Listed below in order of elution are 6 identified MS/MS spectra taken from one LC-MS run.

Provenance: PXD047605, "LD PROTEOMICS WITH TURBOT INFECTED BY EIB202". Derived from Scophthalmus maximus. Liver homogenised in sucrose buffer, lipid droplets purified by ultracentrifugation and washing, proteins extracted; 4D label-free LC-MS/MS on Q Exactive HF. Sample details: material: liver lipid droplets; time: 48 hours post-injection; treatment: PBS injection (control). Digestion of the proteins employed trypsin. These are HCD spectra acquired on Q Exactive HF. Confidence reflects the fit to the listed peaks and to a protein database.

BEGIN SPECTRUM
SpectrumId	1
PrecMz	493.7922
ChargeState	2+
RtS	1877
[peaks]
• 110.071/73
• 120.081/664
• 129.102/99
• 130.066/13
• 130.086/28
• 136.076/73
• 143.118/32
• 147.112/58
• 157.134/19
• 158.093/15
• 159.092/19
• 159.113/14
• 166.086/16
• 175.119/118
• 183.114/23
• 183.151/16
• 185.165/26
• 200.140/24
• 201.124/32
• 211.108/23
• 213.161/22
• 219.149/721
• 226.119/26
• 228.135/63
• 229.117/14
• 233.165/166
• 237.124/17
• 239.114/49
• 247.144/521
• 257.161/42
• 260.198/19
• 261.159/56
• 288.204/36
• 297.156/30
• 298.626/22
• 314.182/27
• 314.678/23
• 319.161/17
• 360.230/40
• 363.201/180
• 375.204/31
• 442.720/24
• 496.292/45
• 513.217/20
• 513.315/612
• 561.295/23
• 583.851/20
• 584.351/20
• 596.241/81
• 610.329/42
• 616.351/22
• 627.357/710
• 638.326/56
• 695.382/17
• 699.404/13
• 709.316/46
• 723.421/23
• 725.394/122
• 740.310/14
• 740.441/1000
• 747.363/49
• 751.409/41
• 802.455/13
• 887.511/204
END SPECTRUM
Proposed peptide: VFINPQLR
Match confidence: confident
Measured neutral mass: 985.570 Da
Residues the ladder does not order: P5-Q6
Ion assignments: 740.441 is y6+ | 219.149 is a2+ | 627.357 is y5+ | 120.081 is imm F | 513.315 is y4+ | 247.144 is b2+ | 887.511 is y7+ | 233.165 is int. FI-CO | 175.119 is y1+ | 228.135 is int. IN | 261.159 is int. FI | 496.292 is y4-NH3+ | 610.329 is y5-NH3+ | 257.161 is y4++ | 360.230 is b3+ | 288.204 is y2+ | 375.204 is int. FIN | 314.182 is y5++ | 226.119 is int. PQ | 200.140 is int. IN-CO | 723.421 is y6-NH3+ | 158.093 is y1-NH3+

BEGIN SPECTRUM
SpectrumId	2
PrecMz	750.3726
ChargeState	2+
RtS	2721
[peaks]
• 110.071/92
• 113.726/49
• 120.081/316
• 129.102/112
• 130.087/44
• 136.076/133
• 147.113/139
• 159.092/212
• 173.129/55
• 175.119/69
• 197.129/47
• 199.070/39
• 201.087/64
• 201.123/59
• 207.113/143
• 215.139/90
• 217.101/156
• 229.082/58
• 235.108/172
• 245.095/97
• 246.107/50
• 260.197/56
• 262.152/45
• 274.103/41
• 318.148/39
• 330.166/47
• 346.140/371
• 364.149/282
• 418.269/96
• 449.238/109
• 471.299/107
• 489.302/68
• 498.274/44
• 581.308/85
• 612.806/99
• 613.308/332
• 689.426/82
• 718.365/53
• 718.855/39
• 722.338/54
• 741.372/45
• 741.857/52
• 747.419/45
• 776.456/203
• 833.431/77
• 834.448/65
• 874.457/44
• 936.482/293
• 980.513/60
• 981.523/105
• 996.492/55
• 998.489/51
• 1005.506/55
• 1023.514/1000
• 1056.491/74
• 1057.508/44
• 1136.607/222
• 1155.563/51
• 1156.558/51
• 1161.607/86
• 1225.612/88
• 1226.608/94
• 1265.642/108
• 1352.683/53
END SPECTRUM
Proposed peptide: FSEISC(cam)SSLASALK
Match confidence: confident
Measured neutral mass: 1498.731 Da
Residues the ladder does not order: S8-L9, S11-A12
Ion assignments: 1023.514 is y10+ | 346.140 is b3-H2O+ | 120.081 is imm F | 936.482 is y9+ | 364.149 is b3+ | 1136.607 is y11+ | 776.456 is y8+ | 235.108 is b2+ | 217.101 is b2-H2O+ | 207.113 is a2+ | 147.113 is y1+ | 129.102 is y1-H2O+ | 1265.642 is y12+ | 471.299 is y5-H2O+ | 418.269 is y4+ | 689.426 is y7+ | 489.302 is y5+ | 201.123 is int. IS | 260.197 is y2+ | 1005.506 is y10-H2O+ | 173.129 is int. IS-CO | 1352.683 is y13+ | 741.857 is parent-NH3++ | 330.166 is int. SEI | 741.372 is parent-H2O++ | 130.087 is y1-NH3+

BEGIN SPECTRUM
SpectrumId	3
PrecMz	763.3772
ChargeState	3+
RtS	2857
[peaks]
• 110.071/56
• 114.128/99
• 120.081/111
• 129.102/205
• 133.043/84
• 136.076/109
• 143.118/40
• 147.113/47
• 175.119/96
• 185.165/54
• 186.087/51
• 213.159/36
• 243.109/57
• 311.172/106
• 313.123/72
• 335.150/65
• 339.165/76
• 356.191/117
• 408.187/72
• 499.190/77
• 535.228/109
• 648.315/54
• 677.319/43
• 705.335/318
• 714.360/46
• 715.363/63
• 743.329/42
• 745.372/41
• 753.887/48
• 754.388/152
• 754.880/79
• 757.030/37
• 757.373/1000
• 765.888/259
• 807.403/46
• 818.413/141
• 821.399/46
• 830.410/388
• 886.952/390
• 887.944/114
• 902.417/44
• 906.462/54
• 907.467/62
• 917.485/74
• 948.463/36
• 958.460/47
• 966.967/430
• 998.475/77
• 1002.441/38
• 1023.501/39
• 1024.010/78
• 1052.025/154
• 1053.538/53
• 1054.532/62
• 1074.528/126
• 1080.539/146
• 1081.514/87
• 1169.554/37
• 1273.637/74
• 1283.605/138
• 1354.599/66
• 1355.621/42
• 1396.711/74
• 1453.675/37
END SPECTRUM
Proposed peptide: QGGLC(cam)LETRPGSDVLGLAEC(cam)R
Match confidence: confident
Measured neutral mass: 2287.110 Da
Residues the ladder does not order: R9-D13, A18-E19
Ion assignments: 757.373 is parent-H2O+++ | 966.967 is y17++ | 886.952 is y16++ | 830.410 is y15++ | 705.335 is y6+ | 765.888 is y14++ | 1052.025 is y19++ | 1080.539 is y20++ | 818.413 is y7+ | 356.191 is b4+ | 535.228 is y4+ | 175.119 is y1+ | 133.043 is imm C(cam) | 1024.010 is y18++ iso1 | 998.475 is b9-NH3+ | 339.165 is b4-NH3+ | 917.485 is y8+ | 1354.599 is b13-NH3+ | 335.150 is y2+ | 715.363 is y13++ | 243.109 is b3+ | 185.165 is int. VL-CO | 648.315 is y5+ | 186.087 is b2+ | 958.460 is y17-NH3++ | 821.399 is y15-H2O++ | 677.319 is b13-H2O++ | 1023.501 is y18++ | 1453.675 is b14-NH3+ | 213.159 is int. VL

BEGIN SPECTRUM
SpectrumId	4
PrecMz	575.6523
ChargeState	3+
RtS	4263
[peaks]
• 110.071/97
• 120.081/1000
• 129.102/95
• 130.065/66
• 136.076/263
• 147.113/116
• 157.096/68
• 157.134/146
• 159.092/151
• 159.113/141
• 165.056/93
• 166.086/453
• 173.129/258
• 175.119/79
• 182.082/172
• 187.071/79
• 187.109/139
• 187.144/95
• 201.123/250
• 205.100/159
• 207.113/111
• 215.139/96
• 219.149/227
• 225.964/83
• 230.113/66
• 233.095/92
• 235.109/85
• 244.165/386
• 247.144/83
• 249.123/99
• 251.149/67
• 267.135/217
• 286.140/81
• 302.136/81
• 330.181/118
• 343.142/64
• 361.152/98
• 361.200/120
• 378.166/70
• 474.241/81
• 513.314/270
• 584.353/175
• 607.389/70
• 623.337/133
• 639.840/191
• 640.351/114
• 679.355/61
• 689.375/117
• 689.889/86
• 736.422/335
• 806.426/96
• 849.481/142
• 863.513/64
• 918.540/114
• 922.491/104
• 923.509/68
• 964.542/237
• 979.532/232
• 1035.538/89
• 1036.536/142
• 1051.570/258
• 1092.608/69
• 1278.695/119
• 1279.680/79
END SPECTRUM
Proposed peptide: LSFVGELGWELHIPK
Match confidence: confident
Measured neutral mass: 1723.935 Da
Residues the ladder does not order: G5-E6, G8-W9, L11-I13
Ion assignments: 120.081 is imm F | 244.165 is y2+ | 736.422 is y6+ | 173.129 is a2+ | 201.123 is b2+ | 979.532 is y8+ | 639.840 is y11++ | 159.092 is imm W | 1278.695 is y11+ | 330.181 is b3-H2O+ | 689.375 is y12++ | 147.113 is y1+ | 110.071 is imm H | 806.426 is y14++ | 129.102 is y1-H2O+ | 286.140 is int. VGE | 607.389 is y5+ | 1092.608 is y9+

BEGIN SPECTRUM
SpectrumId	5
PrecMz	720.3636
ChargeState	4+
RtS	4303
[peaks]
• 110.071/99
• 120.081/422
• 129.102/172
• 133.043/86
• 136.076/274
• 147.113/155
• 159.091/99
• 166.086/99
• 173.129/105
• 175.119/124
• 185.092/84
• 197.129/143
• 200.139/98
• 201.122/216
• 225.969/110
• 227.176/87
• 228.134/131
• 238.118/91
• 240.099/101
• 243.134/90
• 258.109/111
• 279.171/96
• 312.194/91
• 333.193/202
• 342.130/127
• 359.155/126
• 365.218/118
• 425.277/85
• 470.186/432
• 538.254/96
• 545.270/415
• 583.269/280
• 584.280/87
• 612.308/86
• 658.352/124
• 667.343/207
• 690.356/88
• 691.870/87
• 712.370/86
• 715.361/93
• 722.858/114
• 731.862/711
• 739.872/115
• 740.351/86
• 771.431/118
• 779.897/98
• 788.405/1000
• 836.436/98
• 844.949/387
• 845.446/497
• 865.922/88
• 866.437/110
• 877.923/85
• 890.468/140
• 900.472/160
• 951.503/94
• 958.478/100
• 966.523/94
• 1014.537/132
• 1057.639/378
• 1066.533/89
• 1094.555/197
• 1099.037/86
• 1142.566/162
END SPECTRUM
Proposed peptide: ASQIGAHTLSGAC(cam)LEPSALNELIPDWK
Match confidence: probable
Measured neutral mass: 2877.425 Da
Residues the ladder does not order: A1-A12, C13-E15, P16-L19, P24-D25
Ion assignments: 545.270 is y4+ | 333.193 is y2+ | 1094.555 is b12+ | 129.102 is y1-H2O+ | 900.472 is y7+ | 147.113 is y1+ | 1014.537 is y8+ | 658.352 is y5+ | 771.431 is y6+ | 110.071 is imm H | 159.091 is imm W | 691.870 is y12++ | 133.043 is imm C(cam) | 1099.037 is y20-NH3++ | 740.351 is b15-NH3++

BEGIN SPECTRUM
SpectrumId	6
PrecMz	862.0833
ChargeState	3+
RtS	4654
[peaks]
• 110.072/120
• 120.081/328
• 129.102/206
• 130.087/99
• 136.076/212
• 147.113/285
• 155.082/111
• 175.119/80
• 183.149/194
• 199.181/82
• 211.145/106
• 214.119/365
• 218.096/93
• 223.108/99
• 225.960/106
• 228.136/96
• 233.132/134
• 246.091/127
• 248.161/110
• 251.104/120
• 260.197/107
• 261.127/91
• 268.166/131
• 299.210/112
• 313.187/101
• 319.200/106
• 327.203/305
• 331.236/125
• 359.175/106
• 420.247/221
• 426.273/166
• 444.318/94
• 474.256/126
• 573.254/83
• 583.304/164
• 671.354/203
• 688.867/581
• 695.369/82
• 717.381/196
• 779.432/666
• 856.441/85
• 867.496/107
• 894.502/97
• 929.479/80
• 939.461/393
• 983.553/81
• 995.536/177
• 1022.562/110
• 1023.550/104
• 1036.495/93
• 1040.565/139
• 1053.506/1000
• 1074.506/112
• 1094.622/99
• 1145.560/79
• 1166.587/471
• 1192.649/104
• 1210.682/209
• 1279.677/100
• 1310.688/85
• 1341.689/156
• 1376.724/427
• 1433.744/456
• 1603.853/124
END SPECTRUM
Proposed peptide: M(ox)ILDGPDSTQAESEVQM(ox)YLLALK
Match confidence: probable
Measured neutral mass: 2583.228 Da
Residues the ladder does not order: M1-I2, L3-E12, S13-E14, V15-Q16, M17-L19
Ion assignments: 147.113 is y1+ | 136.076 is imm Y | 129.102 is y1-H2O+ | 233.132 is a2+ | 331.236 is y3+ | 260.197 is y2+ | 867.496 is y7+ | 1094.622 is y9+ | 130.087 is y1-NH3+ | 444.318 is y4+ | 261.127 is b2+ | 1310.688 is y11+
Likely co-fragmented peptide: GGVIVNTASLAGLGPLLNC(cam)PVYTATK/3 at m/z 862.81, with 214.119 is b3+ | 248.161 is y2+ | 319.200 is y3+ | 327.203 is b4+ | 420.247 is y4+ | 426.273 is b5+ | 779.432 is y7+ | 939.461 is y8+ | 983.553 is b11+ | 1053.506 is y9+ | 1166.587 is y10+ | 1210.682 is b14+ | 1279.677 is y11+ | 1376.724 is y12+ | 1433.744 is y13+ | 1603.853 is y15+